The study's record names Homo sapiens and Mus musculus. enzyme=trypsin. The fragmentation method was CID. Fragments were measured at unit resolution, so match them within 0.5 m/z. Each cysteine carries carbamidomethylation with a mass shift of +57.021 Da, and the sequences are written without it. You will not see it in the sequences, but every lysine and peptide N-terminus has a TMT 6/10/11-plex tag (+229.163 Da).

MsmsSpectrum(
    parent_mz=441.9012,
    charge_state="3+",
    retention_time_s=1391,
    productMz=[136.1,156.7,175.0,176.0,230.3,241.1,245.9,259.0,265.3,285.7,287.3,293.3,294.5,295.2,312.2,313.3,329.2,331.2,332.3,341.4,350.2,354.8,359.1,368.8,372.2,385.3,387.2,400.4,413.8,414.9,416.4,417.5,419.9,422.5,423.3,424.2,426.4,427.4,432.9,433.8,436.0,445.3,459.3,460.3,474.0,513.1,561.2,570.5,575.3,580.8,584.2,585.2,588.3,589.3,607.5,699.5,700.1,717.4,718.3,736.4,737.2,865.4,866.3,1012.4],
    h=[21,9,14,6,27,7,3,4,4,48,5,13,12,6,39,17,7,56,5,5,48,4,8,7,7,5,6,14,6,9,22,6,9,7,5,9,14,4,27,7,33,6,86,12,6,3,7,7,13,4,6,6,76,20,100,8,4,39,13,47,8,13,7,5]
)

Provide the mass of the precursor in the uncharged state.
It is 1322.682 Da, since (m/z − 1.00728) × 3 gives that value.

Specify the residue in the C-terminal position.
The residue is arginine (R).

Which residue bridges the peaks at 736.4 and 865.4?
A difference of 129.0 is observed; it matches glutamate (E), residue mass 129.0.

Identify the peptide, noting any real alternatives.
TIYEEFHR (confidence 0.99)

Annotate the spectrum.
136.1 Imm-Y, 156.7 y2²⁺, 175.0 y1, 230.3 y3²⁺, 285.7 y4-H2O²⁺, 312.2 y2, 331.2 b1, 350.2 y5-H2O²⁺, 359.1 y5²⁺, 368.8 b4²⁺, 424.2 b5-H2O²⁺, 436.0 precursor-H2O³⁺, 459.3 y3, 460.3 y3+i, 575.3 b7²⁺, 588.3 y4, 589.3 y4+i, 607.5 b3, 717.4 y5, 718.3 y5+i, 736.4 b4, 737.2 b4+i, 865.4 b5, 866.3 b5+i

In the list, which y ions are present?
y1, y2, y3, y4 and y5.

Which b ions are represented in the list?
b1, b3, b4, b5 and b7.

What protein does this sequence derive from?
E3 ISG15--protein ligase Herc6 (Herc6, F2Z461, Mus musculus), residues 855 to 862.

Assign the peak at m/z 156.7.
m/z: 156.7 | Ion: y2²⁺ | Description: the last 2 residues (HR), charge 2+